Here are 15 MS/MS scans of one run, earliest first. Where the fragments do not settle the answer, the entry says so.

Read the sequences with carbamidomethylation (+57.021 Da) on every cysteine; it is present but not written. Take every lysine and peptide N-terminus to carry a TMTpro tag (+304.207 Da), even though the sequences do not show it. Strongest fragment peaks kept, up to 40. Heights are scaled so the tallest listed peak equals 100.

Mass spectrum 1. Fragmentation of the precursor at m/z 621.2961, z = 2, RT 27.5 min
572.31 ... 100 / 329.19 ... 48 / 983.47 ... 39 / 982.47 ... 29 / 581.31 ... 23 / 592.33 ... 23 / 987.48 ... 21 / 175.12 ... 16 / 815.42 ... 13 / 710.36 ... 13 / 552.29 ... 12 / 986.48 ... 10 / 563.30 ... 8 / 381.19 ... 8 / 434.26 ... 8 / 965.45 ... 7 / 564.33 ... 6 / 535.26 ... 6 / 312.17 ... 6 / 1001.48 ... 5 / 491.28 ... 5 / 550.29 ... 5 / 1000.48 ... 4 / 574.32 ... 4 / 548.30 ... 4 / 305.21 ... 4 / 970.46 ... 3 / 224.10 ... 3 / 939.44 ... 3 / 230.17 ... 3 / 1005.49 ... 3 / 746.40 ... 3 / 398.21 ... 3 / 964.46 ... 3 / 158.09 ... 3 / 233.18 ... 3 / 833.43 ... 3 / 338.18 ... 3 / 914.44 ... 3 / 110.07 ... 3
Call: EGTPGS(ph)PGR (confident, 99%)
Peak identities:
- 158.09: y1-NH3
- 175.12: y1
- 305.21: tag ion
- 312.17: y3-NH3
- 329.19: y3
- 398.21: y4-H3PO4
- 434.26: b1
- 491.28: b2
- 552.29: y6-H3PO4
- 564.33: a3
- 572.31: precursor-H3PO4++
- 574.32: b3-H2O
- 592.33: b3
- 710.36: y8-H3PO4
- 746.40: b5
- 815.42: b6-H3PO4

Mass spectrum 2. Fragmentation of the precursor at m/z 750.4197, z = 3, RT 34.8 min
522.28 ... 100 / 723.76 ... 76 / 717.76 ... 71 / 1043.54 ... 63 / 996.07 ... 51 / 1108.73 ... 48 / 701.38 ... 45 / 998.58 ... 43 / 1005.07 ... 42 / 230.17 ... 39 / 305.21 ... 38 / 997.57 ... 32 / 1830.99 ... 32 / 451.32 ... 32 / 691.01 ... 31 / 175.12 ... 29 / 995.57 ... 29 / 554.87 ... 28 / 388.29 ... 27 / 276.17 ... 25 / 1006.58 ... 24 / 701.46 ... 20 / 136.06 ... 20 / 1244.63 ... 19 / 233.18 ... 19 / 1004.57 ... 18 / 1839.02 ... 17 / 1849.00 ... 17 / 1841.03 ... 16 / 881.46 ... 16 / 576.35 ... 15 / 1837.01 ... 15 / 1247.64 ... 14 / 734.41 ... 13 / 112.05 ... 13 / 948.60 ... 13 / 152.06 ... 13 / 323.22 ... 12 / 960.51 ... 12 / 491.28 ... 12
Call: GESRPET(ph)PKQK (confident, 99%)
Peak identities:
- 305.21: tag ion
- 451.32: y1
- 491.28: b2
- 522.28: b7-H3PO4++
- 554.87: y4++
- 701.38: y6-NH3++
- 717.76: precursor-H3PO4+++
- 734.41: b4
- 960.51: b6
- 1043.54: b7-H3PO4
- 1108.73: y4

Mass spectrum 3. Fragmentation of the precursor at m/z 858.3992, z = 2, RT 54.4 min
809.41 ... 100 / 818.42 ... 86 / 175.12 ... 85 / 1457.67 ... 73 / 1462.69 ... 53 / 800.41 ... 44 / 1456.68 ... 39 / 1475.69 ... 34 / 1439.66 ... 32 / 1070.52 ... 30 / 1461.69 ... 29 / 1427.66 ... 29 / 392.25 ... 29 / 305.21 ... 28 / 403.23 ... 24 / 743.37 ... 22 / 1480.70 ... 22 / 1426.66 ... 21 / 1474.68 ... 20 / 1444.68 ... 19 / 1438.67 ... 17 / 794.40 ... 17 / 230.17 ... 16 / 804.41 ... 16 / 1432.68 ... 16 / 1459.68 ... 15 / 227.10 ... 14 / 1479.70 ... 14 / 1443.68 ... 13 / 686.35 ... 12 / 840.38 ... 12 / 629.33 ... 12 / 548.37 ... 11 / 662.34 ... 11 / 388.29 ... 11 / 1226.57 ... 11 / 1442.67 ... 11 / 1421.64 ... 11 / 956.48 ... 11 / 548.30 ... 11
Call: SSS(ph)NVNGGPELDR (leaning, 70%); alternatively SS(ph)SNVNGGPELDR (doubtful, 25%)
Peak identities (first sequence):
- 175.12: y1
- 305.21: tag ion
- 392.25: b1
- 403.23: y3
- 548.30: b3-H3PO4
- 629.33: y5
- 662.34: b4-H3PO4
- 686.35: y6
- 743.37: y7
- 809.41: precursor-H3PO4++
- 840.38: y8-NH3
- 956.48: y9
- 1070.52: y10
- 1226.57: y12-H3PO4
- 1426.66: b11
- 1427.66: b11 13C

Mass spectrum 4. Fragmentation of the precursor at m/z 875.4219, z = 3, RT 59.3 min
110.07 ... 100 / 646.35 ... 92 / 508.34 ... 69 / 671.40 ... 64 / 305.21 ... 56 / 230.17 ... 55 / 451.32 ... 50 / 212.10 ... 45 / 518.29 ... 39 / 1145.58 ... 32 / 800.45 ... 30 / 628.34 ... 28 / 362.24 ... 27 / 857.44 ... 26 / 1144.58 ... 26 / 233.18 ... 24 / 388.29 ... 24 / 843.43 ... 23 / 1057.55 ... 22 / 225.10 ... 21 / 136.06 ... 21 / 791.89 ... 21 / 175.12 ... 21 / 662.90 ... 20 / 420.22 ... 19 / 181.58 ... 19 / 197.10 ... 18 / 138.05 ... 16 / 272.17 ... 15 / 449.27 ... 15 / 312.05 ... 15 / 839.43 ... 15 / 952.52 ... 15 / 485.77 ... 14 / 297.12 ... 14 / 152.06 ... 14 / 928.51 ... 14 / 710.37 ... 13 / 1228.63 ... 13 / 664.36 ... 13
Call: GSS(ph)QPNLSTSHSEQEYGK (leaning, 75%); alternatively GSSQPNLS(ph)TSHSEQEYGK (doubtful, 10%); alternatively GSSQPNLSTS(ph)HSEQEYGK (doubtful, 5%)
Peak identities (first sequence):
- 110.07: immonium H
- 197.10: internal-SH-CO
- 212.10: internal-PN
- 225.10: internal-SH
- 305.21: tag ion
- 362.24: b1
- 449.27: b2
- 451.32: y1
- 508.34: y2
- 518.29: b3-H3PO4
- 646.35: b4-H3PO4
- 671.40: y3
- 800.45: y4
- 857.44: b6-H3PO4
- 928.51: y5
- 1057.55: y6
- 1144.58: y7
- 1145.58: y7 13C

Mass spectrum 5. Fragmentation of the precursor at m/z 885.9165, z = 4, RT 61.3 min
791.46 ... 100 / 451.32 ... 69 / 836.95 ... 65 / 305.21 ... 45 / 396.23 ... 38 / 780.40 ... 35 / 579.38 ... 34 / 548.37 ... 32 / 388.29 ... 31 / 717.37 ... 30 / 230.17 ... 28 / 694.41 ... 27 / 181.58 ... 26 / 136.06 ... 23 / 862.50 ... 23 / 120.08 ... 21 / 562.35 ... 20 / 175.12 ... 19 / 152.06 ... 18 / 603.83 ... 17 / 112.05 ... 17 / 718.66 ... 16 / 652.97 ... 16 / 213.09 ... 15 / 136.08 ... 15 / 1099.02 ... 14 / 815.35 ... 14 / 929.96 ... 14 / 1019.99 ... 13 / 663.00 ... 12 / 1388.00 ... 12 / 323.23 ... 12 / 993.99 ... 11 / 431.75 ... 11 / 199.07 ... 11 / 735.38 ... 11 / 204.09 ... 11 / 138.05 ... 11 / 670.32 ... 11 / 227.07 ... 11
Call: S(ph)VEDVRPHHTDANNQSACFEAPDQK (fairly confident, 90%)
Peak identities:
- 120.08: immonium F
- 213.09: internal-PD
- 305.21: tag ion
- 396.23: y4++
- 431.75: y5++
- 451.32: y1
- 562.35: y2-NH3
- 579.38: y2
- 603.83: b8-H3PO4++
- 652.97: b14+++
- 694.41: y3
- 717.37: b4-H3PO4
- 780.40: b11-H3PO4++
- 791.46: y4
- 815.35: b4
- 862.50: y5
- 929.96: b14-H3PO4++
- 993.99: b15-H3PO4++

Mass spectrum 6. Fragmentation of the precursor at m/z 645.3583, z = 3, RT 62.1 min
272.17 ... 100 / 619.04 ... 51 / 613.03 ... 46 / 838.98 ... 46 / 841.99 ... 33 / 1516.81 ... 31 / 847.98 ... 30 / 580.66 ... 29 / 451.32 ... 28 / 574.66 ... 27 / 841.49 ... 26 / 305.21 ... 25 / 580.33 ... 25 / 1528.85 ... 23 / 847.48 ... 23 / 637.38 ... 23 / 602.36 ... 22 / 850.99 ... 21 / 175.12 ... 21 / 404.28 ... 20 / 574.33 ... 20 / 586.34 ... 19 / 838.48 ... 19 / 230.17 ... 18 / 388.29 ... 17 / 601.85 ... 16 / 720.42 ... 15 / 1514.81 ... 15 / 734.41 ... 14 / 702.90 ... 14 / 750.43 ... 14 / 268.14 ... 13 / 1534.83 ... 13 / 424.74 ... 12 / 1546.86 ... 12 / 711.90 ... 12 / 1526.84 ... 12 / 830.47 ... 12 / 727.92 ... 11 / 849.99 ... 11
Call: VVTQRS(ph)EIGEK (tentative, 50%); alternatively VVT(ph)QRSEIGEK (tentative, 40%)
Peak identities (first sequence):
- 305.21: tag ion
- 404.28: b1
- 451.32: y1
- 637.38: y3

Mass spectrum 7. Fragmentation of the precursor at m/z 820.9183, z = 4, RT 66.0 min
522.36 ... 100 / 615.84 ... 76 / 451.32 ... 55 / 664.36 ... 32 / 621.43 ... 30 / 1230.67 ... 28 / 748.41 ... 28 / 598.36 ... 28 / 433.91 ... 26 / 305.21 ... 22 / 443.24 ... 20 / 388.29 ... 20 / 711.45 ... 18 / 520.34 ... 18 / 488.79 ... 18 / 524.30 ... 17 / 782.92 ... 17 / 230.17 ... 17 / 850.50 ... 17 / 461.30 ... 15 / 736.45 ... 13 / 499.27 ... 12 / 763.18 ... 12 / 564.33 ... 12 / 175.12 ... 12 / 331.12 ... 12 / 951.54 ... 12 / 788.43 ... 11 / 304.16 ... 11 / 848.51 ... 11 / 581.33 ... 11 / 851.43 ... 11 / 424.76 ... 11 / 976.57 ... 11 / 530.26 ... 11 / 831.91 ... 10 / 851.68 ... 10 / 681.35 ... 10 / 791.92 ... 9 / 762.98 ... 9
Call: GVHIHQAGGS(ph)PPASSTSSSSLTNDVAK (confident, 99%)
Peak identities:
- 305.21: tag ion
- 331.12: internal-TND
- 424.76: b5++
- 451.32: y1
- 461.30: b2
- 488.79: b6++
- 522.36: y2
- 524.30: b7++
- 581.33: b9++
- 598.36: b3
- 615.84: b10-H3PO4++
- 621.43: y3
- 664.36: b11-H3PO4++
- 711.45: b4
- 736.45: y4
- 748.41: b13-H3PO4++
- 791.92: b14-H3PO4++
- 831.91: b14-H2O++
- 848.51: b5
- 850.50: y5
- 951.54: y6
- 976.57: b6
- 1230.67: b10-H3PO4

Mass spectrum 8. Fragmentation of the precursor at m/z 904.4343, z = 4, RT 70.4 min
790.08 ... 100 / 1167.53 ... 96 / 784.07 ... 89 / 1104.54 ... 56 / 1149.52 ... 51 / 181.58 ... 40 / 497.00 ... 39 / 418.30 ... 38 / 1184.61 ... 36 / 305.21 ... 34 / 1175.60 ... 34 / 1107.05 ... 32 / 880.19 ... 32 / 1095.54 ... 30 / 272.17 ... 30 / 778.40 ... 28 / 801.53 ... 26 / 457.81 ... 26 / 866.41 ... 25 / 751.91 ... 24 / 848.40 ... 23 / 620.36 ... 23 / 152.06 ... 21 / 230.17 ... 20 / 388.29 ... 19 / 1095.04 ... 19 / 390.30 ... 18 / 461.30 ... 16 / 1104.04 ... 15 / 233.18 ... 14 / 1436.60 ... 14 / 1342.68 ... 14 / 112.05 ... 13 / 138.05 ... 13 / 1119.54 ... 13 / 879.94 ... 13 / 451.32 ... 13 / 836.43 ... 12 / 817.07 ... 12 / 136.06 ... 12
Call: ISDSES(ph)EDPPRNQASDSENEELPKPR (tentative, 55%); alternatively ISDSESEDPPRNQAS(ph)DSENEELPKPR (doubtful, 25%); alternatively ISDS(ph)ESEDPPRNQASDSENEELPKPR (doubtful, 5%); alternatively other (doubtful, 15%)
Peak identities (first sequence):
- 272.17: y2
- 305.21: tag ion
- 390.30: a1
- 418.30: b1
- 457.81: y5++
- 620.36: b3
- 751.91: y10++
- 790.08: y18+++
- 801.53: y4
- 836.43: b5
- 879.94: precursor-H3PO4++++
- 880.19: precursor-H3PO4++++ 13C
- 1149.52: b8-H3PO4
- 1175.60: y18-H2O++
- 1184.61: y18++

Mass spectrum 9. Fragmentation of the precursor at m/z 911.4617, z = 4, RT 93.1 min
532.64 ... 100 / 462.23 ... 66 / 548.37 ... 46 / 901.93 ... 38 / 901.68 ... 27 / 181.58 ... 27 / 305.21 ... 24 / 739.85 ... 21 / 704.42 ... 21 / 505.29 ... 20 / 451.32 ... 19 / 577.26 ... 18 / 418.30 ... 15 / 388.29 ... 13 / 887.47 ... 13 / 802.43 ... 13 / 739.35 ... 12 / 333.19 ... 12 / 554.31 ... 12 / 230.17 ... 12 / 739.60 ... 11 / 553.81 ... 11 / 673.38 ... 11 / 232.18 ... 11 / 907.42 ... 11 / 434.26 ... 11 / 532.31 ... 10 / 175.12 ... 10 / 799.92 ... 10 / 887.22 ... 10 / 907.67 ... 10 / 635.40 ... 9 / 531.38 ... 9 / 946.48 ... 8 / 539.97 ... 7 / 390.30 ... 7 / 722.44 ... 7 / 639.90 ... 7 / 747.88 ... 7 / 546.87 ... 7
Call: LLKEGEEPTVY(ph)SDEEEPKDESAR (tentative, 40%); alternatively LLKEGEEPTVYS(ph)DEEEPKDESAR (doubtful, 30%); alternatively LLKEGEEPT(ph)VYSDEEEPKDESAR (doubtful, 20%)
Peak identities (first sequence):
- 175.12: y1
- 305.21: tag ion
- 333.19: y3
- 390.30: a1
- 418.30: b1
- 462.23: y4
- 531.38: b2
- 546.87: b4++
- 553.81: y7++
- 554.31: y7++ 13C
- 577.26: y5
- 639.90: b6++
- 704.42: b7++

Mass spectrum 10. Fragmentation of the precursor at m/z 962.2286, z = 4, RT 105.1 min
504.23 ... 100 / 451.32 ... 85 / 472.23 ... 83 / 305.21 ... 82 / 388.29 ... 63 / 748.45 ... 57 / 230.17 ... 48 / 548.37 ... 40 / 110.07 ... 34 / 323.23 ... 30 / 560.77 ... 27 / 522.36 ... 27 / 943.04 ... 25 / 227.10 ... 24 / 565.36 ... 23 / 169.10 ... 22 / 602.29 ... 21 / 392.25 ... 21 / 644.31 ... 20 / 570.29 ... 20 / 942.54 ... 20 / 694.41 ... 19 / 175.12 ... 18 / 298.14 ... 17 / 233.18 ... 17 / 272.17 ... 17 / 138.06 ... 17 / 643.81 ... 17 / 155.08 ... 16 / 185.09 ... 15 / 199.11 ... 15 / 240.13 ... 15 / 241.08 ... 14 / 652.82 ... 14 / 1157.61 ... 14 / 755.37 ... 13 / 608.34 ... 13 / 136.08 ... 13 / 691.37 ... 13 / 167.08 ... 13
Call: SFS(ph)M(ox)HDLTTIQGDEPVGQRPYQPLPEAK (fairly confident, 85%); alternatively other (doubtful, 15%)
Peak identities:
- 110.07: immonium H
- 136.08: immonium Y
- 298.14: internal-PEA
- 305.21: tag ion
- 392.25: b1
- 451.32: y1
- 504.23: b6-H3PO4++
- 522.36: y2
- 560.77: b7-H3PO4++
- 608.34: b3-H3PO4
- 748.45: y4
- 755.37: b4-H3PO4
- 942.54: y14++
- 943.04: y14++ 13C

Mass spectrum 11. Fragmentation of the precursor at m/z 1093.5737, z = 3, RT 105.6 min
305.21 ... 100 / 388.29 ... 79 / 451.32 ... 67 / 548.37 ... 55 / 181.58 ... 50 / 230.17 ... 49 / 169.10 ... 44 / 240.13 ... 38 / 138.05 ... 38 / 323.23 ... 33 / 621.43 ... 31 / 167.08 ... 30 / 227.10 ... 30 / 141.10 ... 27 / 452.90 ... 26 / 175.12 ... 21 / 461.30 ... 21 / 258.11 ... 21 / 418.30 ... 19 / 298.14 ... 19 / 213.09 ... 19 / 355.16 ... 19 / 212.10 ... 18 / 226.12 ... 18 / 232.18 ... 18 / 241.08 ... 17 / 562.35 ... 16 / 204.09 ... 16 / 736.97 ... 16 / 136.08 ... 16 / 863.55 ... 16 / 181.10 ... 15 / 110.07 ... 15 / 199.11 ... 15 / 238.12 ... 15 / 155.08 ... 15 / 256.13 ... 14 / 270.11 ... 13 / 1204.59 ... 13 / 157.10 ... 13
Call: IKNENTEGS(ph)PQEDGVELEGLK (tentative, 50%); alternatively IKNENT(ph)EGSPQEDGVELEGLK (doubtful, 5%); alternatively other (tentative, 45%)
Peak identities (first sequence):
- 305.21: tag ion
- 418.30: b1
- 451.32: y1
- 621.43: y3
- 863.55: y5

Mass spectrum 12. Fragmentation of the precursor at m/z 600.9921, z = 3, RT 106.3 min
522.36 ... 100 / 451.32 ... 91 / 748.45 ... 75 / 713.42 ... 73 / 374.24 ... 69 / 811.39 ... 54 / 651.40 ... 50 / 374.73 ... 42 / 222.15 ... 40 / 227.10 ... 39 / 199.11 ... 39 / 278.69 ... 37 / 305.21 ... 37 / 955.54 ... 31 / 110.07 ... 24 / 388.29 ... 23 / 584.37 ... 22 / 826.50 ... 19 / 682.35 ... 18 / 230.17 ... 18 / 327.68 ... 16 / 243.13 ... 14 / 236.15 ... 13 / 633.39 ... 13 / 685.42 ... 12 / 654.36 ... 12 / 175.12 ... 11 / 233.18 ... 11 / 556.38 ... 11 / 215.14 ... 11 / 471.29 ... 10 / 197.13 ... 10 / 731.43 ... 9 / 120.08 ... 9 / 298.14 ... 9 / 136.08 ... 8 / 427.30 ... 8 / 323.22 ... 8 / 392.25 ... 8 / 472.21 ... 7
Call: S(ph)PLELEPEAK (confident, 99%)
Peak identities:
- 199.11: internal-EP-CO
- 215.14: internal-LE-CO
- 227.10: internal-EP
- 243.13: internal-LE
- 298.14: internal-PEA
- 305.21: tag ion
- 374.73: y4++
- 451.32: y1
- 471.29: b2-H3PO4
- 472.21: b1
- 522.36: y2
- 584.37: b3-H3PO4
- 633.39: y3-H2O
- 651.40: y3
- 654.36: a3
- 682.35: b3
- 713.42: b4-H3PO4
- 731.43: y4-NH3
- 748.45: y4
- 811.39: b4
- 826.50: b5-H3PO4
- 955.54: b6-H3PO4

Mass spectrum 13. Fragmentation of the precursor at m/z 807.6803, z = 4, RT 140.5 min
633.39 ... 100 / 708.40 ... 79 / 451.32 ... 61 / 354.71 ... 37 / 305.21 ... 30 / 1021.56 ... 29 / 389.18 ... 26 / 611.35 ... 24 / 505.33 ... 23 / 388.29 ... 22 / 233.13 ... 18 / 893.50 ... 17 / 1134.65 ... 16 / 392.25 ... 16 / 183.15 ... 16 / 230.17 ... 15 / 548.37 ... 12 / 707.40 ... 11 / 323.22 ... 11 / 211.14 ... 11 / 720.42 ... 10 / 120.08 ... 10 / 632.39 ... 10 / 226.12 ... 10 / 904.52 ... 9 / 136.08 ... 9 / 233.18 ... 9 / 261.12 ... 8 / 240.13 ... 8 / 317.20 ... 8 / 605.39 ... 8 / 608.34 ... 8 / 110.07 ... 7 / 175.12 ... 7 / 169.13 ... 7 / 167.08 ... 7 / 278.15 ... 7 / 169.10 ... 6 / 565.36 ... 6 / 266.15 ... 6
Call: SIQPYQIPITGPAAVTSQS(ph)PVPCK (tentative, 60%); alternatively SIQPYQIPITGPAAVTS(ph)QSPVPCK (doubtful, 10%); alternatively SIQPYQIPIT(ph)GPAAVTSQSPVPCK (doubtful, 10%); alternatively SIQPYQIPITGPAAVT(ph)SQSPVPCK (doubtful, 10%)
Peak identities (first sequence):
- 136.08: immonium Y
- 169.10: internal-PA
- 183.15: internal-IP-CO
- 211.14: internal-IP
- 226.12: internal-QP
- 233.13: internal-PY-CO
- 240.13: internal-PAA
- 261.12: internal-PY
- 305.21: tag ion
- 354.71: y3++
- 389.18: internal-QPY
- 392.25: b1
- 451.32: y1
- 505.33: b2
- 605.39: a3
- 611.35: y2
- 633.39: b3
- 708.40: y3
- 893.50: b5
- 904.52: y5
- 1021.56: b6
- 1134.65: b7

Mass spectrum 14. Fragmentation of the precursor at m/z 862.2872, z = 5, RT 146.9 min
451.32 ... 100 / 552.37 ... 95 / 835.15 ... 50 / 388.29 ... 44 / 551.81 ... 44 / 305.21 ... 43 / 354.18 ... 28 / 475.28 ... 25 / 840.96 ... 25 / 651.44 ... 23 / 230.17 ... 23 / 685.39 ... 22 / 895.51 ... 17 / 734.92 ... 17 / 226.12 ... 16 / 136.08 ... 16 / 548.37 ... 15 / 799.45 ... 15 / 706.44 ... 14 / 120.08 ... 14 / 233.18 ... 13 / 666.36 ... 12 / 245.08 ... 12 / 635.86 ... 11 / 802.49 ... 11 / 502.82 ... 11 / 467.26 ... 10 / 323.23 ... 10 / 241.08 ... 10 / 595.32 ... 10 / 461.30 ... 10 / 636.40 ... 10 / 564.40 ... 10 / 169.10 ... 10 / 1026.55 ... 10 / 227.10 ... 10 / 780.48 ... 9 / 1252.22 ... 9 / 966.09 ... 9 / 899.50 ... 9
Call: TS(ph)PKPAVVETVTTAKPQQIQALMDEVTK (fairly confident, 85%); alternatively T(ph)SPKPAVVETVTTAKPQQIQALMDEVTK (doubtful, 10%)
Peak identities (first sequence):
- 169.10: internal-PA
- 226.12: internal-PQ
- 245.08: internal-DE
- 305.21: tag ion
- 354.18: internal-PQQ
- 451.32: y1
- 467.26: internal-PQQI
- 475.28: b2-H3PO4
- 502.82: b4-H3PO4++
- 551.81: b4++
- 552.37: y2
- 595.32: internal-PQQIQ
- 635.86: b6++
- 636.40: b7-H3PO4++
- 651.44: y3
- 666.36: internal-PQQIQA
- 685.39: b7++
- 706.44: internal-TTAK
- 734.92: b8++
- 780.48: y4
- 799.45: b9++
- 835.15: b15+++
- 840.96: b10-H2O++
- 895.51: y5
- 899.50: b11++
- 1026.55: y6
- 1252.22: b15++

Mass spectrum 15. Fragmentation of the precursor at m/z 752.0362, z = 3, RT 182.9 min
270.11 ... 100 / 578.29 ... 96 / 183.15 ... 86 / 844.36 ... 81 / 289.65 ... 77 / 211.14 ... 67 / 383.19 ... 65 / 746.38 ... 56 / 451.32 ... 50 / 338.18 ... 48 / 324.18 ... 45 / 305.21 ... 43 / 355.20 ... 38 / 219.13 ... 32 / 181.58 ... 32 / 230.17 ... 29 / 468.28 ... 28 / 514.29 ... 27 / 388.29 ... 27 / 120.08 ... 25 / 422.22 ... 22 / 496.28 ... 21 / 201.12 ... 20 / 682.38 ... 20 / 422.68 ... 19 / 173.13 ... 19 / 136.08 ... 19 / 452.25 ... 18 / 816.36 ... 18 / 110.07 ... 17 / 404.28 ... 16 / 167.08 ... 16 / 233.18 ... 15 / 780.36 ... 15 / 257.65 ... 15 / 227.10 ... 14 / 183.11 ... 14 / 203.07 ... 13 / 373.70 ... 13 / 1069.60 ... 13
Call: M(ox)GS(ph)PAPLLPGDLLGGGSDSI (fairly confident, 90%)
Peak identities:
- 201.12: y2-H2O
- 219.13: y2
- 270.11: internal-PGD
- 305.21: tag ion
- 383.19: internal-LPGD
- 452.25: b1
- 496.28: internal-PGDLL
- 578.29: b3-H3PO4
- 746.38: b5-H3PO4
- 780.36: b5-CH4SO
- 816.36: a5
- 844.36: b5
- 1069.60: b8-H3PO4

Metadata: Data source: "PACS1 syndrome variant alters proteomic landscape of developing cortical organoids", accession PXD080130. Biological source: Homo sapiens. Conditions of this sample: material: cortical organoids. Protease used: trypsin. Fragmentation by HCD; spectra measured on Orbitrap Fusion Lumos.